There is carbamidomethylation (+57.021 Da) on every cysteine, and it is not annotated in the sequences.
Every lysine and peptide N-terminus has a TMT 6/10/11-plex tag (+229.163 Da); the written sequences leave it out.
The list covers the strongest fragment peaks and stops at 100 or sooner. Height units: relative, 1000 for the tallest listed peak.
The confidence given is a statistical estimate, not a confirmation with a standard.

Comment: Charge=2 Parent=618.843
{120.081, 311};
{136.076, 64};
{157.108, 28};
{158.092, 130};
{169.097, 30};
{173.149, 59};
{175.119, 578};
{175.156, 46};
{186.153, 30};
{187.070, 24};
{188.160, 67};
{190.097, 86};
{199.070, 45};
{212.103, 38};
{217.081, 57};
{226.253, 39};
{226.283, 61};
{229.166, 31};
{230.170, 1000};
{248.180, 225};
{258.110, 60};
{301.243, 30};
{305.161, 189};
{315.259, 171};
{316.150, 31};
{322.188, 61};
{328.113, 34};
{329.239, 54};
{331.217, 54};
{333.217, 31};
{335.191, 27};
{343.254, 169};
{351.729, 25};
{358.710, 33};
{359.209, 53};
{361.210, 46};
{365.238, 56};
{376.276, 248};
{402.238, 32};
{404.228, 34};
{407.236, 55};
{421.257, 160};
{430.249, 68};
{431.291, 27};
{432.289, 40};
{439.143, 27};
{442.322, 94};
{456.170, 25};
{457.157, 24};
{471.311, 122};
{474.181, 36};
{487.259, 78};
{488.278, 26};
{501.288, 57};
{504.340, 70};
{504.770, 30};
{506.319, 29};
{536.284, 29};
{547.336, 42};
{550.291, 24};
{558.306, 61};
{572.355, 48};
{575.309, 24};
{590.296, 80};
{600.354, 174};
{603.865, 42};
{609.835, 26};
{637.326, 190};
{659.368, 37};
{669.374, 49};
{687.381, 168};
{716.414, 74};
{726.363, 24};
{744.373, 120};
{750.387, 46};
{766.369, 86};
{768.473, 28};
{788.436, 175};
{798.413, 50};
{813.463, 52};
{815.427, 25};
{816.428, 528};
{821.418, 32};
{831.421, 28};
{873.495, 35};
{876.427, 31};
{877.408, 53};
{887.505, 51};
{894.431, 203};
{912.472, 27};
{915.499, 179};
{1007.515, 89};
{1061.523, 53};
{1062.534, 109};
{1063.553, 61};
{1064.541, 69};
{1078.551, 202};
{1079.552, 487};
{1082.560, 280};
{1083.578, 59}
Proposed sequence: IQESEVFR - 99%
Modifications: only the fixed ones | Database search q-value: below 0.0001 | Species: Homo sapiens
Ion assignments:
F immonium 120.08
y1-H2O 157.11
y1-NH3 158.09
y1 175.12
cleaved tag 230.17
y2-NH3 305.16
a1 315.26
internal-SEV 316.15
y2 322.19
b1 343.25
y3-NH3 404.23
y3 421.26
b2 471.31
internal-QESE 474.18
y4 550.29
a3 572.36
b3 600.35
prec-H2O++ 609.84
y5 637.33
b4-H2O 669.37
b4 687.38
y6 766.37
a5 788.44
b5-H2O 798.41
b5 816.43
y7-H2O 876.43
y7-NH3 877.41
a6 887.51
y7 894.43
b6 915.50

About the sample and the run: The biological material was derived from Homo sapiens. Sample conditions: strain: SaOS-2; material: osteosarcoma cells; tmt mix: MST4 overexpression and empty vector control, three replicates each. Cleaved with trypsin. The instrument in this experiment was Orbitrap Fusion; ions were fragmented by HCD.